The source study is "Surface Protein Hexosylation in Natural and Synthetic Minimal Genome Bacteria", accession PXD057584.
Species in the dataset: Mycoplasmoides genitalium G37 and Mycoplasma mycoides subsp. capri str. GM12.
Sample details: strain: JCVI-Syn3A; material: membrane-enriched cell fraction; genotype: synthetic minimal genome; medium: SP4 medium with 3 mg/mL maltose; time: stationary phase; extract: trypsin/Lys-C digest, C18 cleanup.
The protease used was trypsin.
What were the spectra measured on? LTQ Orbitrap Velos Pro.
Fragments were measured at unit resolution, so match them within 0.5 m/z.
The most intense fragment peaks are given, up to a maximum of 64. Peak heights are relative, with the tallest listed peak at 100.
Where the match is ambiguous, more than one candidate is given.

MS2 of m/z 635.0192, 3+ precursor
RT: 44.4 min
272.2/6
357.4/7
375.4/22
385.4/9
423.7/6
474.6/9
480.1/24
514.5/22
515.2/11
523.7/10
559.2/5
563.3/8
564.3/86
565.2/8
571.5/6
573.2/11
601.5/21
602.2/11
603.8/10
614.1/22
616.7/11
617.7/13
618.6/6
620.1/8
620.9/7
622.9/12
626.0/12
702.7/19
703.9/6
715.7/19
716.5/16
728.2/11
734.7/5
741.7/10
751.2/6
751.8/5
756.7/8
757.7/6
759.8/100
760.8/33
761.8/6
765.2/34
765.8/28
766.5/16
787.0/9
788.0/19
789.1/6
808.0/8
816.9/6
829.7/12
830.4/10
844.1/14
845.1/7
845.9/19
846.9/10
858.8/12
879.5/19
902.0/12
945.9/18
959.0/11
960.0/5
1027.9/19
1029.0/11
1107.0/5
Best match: (+57.02)-VDIPSYLLSVGDLVEVK (70%) / VD(+57.02)IPSYLLSVGDLVEVK (15%)
Fragment annotation for the leading candidate:
m/z 272.2: b2
m/z 375.4: y3
m/z 385.4: b3
m/z 474.6: y4
m/z 480.1: b8^2
m/z 523.7: b9^2
m/z 564.3: b10-H2O^2
m/z 573.2: b10^2
m/z 601.5: b11^2
m/z 702.7: y6
m/z 703.9: y6 13C
m/z 715.7: b13^2
m/z 741.7: y7-H2O
m/z 751.2: y14-H2O^2
m/z 759.8: y7
m/z 760.8: y7 13C
m/z 765.2: b14^2
m/z 816.9: y15^2
m/z 829.7: b15^2
m/z 845.9: b7
m/z 846.9: b7 13C
m/z 858.8: y8
m/z 945.9: y9
m/z 959.0: b8
m/z 960.0: b8 13C